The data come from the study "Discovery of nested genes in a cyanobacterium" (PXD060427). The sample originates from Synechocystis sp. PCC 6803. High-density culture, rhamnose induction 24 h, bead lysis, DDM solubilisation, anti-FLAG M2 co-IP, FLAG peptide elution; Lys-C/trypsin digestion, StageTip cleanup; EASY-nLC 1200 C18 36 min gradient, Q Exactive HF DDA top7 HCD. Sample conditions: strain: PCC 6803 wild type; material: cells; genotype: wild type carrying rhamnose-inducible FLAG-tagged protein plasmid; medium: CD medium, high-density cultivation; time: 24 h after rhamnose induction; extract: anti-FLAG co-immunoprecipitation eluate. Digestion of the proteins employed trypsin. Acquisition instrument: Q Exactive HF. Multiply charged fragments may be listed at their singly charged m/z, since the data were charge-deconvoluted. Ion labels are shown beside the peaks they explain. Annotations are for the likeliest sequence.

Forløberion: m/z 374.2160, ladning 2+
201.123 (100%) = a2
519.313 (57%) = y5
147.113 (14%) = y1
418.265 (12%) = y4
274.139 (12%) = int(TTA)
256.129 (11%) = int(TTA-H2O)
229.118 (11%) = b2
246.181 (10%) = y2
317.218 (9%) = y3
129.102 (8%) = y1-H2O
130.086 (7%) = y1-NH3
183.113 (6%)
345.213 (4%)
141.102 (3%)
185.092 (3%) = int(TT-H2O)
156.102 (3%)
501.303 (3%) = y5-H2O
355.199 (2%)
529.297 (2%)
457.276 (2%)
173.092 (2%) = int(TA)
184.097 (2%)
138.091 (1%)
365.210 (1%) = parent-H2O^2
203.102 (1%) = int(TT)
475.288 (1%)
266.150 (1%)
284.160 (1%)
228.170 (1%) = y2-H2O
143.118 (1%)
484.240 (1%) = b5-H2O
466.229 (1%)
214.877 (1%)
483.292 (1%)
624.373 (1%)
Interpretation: DLTTAVK
Confidence: almost certain
Error: +0.0 ppm
Backbone bonds with an ion: 5 of 6
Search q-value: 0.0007
Neutral mass: 746.417 Da
Order not fixed by the main ion series: D1-L2